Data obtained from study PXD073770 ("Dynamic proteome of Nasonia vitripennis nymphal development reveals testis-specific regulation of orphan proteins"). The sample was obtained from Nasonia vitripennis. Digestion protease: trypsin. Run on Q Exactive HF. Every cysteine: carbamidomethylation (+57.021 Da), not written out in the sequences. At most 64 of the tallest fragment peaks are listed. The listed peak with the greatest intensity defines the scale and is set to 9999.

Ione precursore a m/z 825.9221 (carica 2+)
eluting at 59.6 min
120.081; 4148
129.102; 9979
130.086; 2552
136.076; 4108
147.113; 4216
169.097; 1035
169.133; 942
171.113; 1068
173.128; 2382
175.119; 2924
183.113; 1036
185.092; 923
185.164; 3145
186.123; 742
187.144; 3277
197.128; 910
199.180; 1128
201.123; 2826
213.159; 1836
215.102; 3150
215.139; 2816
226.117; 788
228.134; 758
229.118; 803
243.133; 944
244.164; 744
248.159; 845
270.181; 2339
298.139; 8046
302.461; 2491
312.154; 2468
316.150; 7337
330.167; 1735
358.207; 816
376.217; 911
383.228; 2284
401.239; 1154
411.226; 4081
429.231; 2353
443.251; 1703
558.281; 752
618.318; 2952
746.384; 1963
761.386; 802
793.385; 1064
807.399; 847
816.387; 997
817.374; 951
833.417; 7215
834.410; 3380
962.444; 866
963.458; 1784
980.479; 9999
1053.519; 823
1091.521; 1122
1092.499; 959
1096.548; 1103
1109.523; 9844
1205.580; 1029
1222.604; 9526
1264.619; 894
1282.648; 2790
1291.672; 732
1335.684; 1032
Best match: VDTILEFSQNQQTK
Probability correct: 99%
Mods: none
Elemental formula: C71H115N19O26
Error: +2.2 ppm
Share of listed intensity explained: 69%
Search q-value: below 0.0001
Source protein: Exportin-1 (100113768, A0A7M7HDB8)
Protein's organism: Nasonia vitripennis
Stretches of unproven order: V1-D2, N10-Q11
Peaks accounted for:
120.081; 4148 "Imm-F"
129.102; 9979 "y1-18"
130.086; 2552 "y1-17"
136.076; 4108 "n/a"
147.113; 4216 "y1"
169.097; 1035 "n/a"
169.133; 942 "n/a"
171.113; 1068 "n/a"
173.128; 2382 "n/a"
175.119; 2924 "n/a"
183.113; 1036 "n/a"
185.092; 923 "n/a"
185.164; 3145 "n/a"
186.123; 742 "n/a"
187.144; 3277 "internal TI-28"
197.128; 910 "internal TI-18"
199.180; 1128 "n/a"
201.123; 2826 "n/a"
213.159; 1836 "n/a"
215.102; 3150 "b2"
215.139; 2816 "internal TI"
226.117; 788 "n/a"
228.134; 758 "n/a"
229.118; 803 "n/a"
243.133; 944 "internal LE"
244.164; 744 "n/a"
248.159; 845 "y2"
270.181; 2339 "n/a"
298.139; 8046 "b3-18"
302.461; 2491 "n/a"
312.154; 2468 "internal DTI-18"
316.150; 7337 "b3"
330.167; 1735 "internal DTI"
358.207; 816 "y3-18"
376.217; 911 "y3"
383.228; 2284 "n/a"
401.239; 1154 "a4"
411.226; 4081 "b4-18"
429.231; 2353 "b4"
443.251; 1703 "internal DTIL"
558.281; 752 "n/a"
618.318; 2952 "y5"
746.384; 1963 "y6"
761.386; 802 "n/a"
793.385; 1064 "n/a"
807.399; 847 "n/a"
816.387; 997 "y7-17"
817.374; 951 "n/a"
833.417; 7215 "y7"
834.410; 3380 "n/a"
962.444; 866 "n/a"
963.458; 1784 "y8-17"
980.479; 9999 "y8"
1053.519; 823 "n/a"
1091.521; 1122 "y9-18"
1092.499; 959 "y9-17"
1096.548; 1103 "n/a"
1109.523; 9844 "y9"
1205.580; 1029 "y10-17"
1222.604; 9526 "y10"
1264.619; 894 "n/a"
1282.648; 2790 "n/a"
1291.672; 732 "n/a"
1335.684; 1032 "y11"